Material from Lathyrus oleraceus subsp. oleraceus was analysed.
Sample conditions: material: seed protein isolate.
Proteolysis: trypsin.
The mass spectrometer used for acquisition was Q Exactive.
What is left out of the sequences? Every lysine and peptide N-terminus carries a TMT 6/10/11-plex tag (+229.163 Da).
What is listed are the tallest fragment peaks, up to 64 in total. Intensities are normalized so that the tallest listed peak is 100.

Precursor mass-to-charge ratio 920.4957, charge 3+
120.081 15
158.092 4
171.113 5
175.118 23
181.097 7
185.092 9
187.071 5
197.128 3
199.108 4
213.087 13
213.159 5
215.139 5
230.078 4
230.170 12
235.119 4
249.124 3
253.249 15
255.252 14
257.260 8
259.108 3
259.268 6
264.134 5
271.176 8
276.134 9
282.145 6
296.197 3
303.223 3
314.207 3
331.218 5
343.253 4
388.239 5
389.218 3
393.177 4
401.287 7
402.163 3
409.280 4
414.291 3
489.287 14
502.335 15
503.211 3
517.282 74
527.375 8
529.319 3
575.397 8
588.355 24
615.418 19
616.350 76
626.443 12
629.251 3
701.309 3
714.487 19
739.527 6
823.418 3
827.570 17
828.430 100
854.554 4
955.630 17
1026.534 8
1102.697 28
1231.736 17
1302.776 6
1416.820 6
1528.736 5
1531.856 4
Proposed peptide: TGEVPDPTTTDNAEFQLVLTIIR [almost certain, 99%]
Modifications: only the fixed ones; Calculated mass: 2758.4592 Da; Precursor mass error: +2.2 ppm; Explained intensity: 83%; Observed mass: 2758.465 Da
What each peak is: 120.081 imm(F), 158.092 y1-NH3, 171.113 internal-PT-CO, 175.118 y1, 181.097 internal-PT-H2O, 185.092 internal-PD-CO, 187.071 internal-GE, 197.128 internal-VP, 199.108 internal-PT, 213.087 internal-PD, 213.159 internal-LV, 215.139 internal-LT, 230.078 internal-DN, 230.170 whole tag, 271.176 y2-NH3, 276.134 internal-FQ, 296.197 internal-VLT-H2O, 303.223 a1, 314.207 internal-VLT, 331.218 b1, 388.239 b2, 389.218 internal-FQL, 401.287 y3, 402.163 internal-TDNA, 414.291 y7 2+, 489.287 a3, 502.335 y4, 517.282 b3, 588.355 a4, 615.418 y5, 616.350 b4, 714.487 y6, 827.570 y7, 828.430 b6, 955.630 y8, 1026.534 b8, 1102.697 y9, 1231.736 y10, 1302.776 y11, 1416.820 y12, 1528.736 b13, 1531.856 y13